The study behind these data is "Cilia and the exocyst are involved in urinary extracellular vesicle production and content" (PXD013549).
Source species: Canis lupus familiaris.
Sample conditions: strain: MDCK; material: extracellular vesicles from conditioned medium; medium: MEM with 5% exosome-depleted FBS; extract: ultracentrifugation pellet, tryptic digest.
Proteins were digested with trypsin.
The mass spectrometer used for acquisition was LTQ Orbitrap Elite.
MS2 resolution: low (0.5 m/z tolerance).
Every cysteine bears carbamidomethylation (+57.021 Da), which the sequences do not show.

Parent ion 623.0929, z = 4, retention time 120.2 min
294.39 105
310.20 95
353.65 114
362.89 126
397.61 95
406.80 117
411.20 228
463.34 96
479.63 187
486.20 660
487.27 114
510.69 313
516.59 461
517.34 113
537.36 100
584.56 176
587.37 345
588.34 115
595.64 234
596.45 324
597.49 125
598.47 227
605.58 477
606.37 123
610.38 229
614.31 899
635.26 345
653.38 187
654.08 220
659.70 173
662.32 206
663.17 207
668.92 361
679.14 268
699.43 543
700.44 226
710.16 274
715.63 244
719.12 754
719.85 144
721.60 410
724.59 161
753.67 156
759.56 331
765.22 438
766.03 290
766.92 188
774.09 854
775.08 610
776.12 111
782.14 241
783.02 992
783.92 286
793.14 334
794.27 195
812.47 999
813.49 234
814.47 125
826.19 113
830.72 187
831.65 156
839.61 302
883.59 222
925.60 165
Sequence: [Acetyl]-ATLKDQLIQNLLKEDHTPQNK
Probability: 99%
Modifications: acetylation on the N-terminus | Precursor mass error: +5.6 ppm | Share of listed intensity explained: 46% | Backbone bonds with an ion: 12 of 20 | Order not fixed by the main ion series: T2-L3, K4-Q6, L12-E14, P18-K21
Marked peaks:
| m/z | ion |
|---|---|
| 486.20 | y4 |
| 587.37 | y5 |
| 294.39 | y5++ |
| 362.89 | y6++ |
| 605.58 | y10++ |
| 719.12 | y12++ |
| 783.02 | y13++ |
| 839.61 | y14++ |
| 721.60 | y18+++ |
| 793.14 | y20+++ |
| 699.43 | b6 |
| 812.47 | b7 |
| 406.80 | b7++ |
| 925.60 | b8 |
| 463.34 | b8++ |
| 584.56 | b10++ |
| 826.19 | b14++ |
| 883.59 | b15++ |
| 635.26 | b16+++ |
| 668.92 | b17+++ |
| 310.20 | b3-H2O |
| 487.27 | y4 isotope |
| 588.34 | y5 isotope |
| 700.44 | b6 isotope |
| 813.49 | b7 isotope |